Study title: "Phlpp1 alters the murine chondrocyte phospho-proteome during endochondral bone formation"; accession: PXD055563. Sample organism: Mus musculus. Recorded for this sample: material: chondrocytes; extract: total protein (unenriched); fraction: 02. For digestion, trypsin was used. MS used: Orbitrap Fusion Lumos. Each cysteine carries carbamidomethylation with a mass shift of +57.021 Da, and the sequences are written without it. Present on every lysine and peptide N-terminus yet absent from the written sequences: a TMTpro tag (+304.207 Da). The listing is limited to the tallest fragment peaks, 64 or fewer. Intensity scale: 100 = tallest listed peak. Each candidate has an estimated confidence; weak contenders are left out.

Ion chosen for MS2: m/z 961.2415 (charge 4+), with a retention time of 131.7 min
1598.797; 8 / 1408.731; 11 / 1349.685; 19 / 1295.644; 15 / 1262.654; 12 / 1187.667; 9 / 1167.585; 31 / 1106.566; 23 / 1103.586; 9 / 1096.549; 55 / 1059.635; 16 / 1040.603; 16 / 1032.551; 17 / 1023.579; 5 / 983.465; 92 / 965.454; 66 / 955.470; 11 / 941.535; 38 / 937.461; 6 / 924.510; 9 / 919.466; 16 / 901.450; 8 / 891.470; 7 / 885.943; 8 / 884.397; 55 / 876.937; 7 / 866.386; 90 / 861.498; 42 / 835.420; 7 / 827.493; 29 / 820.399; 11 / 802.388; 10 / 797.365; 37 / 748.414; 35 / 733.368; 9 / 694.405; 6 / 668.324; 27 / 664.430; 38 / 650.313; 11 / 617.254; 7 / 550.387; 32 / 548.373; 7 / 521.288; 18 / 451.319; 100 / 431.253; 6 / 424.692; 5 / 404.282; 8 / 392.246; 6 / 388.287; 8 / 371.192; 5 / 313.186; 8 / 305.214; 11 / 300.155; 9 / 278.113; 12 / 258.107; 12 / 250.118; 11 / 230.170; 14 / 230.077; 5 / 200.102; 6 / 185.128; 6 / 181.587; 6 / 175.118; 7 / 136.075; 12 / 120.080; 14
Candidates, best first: {"SEM[Oxidation]ESVLAQLDNYGQQELADLFVNYNVK": 0.99}
Share of listed intensity explained: 78%
Bonds covered: 17 of 27
From protein: Glycine--tRNA ligase (Gars1, Q9CZD3)
Position in protein: 227-254
Protein's organism: Mus musculus
Residues whose order the peaks leave open: D11-L21
Peak labels:
1598.797; 8 ? / 1408.731; 11 b10 / 1349.685; 19 ? / 1295.644; 15 b9 / 1262.654; 12 ? / 1187.667; 9 y7 / 1167.585; 31 b8 / 1106.566; 23 ? / 1103.586; 9 b8-CH4SO / 1096.549; 55 b7 / 1059.635; 16 ? / 1040.603; 16 y6 / 1032.551; 17 b7-CH4SO / 1023.579; 5 y6-NH3 / 983.465; 92 b6 / 965.454; 66 b6-H2O / 955.470; 11 a6 / 941.535; 38 y5 / 937.461; 6 ? / 924.510; 9 y5-NH3 / 919.466; 16 b6-CH4SO / 901.450; 8 ? / 891.470; 7 ? / 885.943; 8 ? / 884.397; 55 b5 / 876.937; 7 ? / 866.386; 90 b5-H2O / 861.498; 42 ? / 835.420; 7 ? / 827.493; 29 y4 / 820.399; 11 b5-CH4SO / 802.388; 10 ? / 797.365; 37 b4 / 748.414; 35 ? / 733.368; 9 b4-CH4SO / 694.405; 6 ? / 668.324; 27 b3 / 664.430; 38 y3 / 650.313; 11 b3-H2O / 617.254; 7 ? / 550.387; 32 y2 / 548.373; 7 ? / 521.288; 18 b2 / 451.319; 100 y1 / 431.253; 6 ? / 424.692; 5 ? / 404.282; 8 ? / 392.246; 6 b1 / 388.287; 8 ? / 371.192; 5 internal QEL / 313.186; 8 internal LAQ / 305.214; 11 whole tag / 300.155; 9 internal LAD / 278.113; 12 internal NY / 258.107; 12 internal QE / 250.118; 11 internal NY-CO / 230.170; 14 ? / 230.077; 5 internal DN / 200.102; 6 internal AQ / 185.128; 6 internal LA / 181.587; 6 ? / 175.118; 7 ? / 136.075; 12 immonium Y / 120.080; 14 immonium F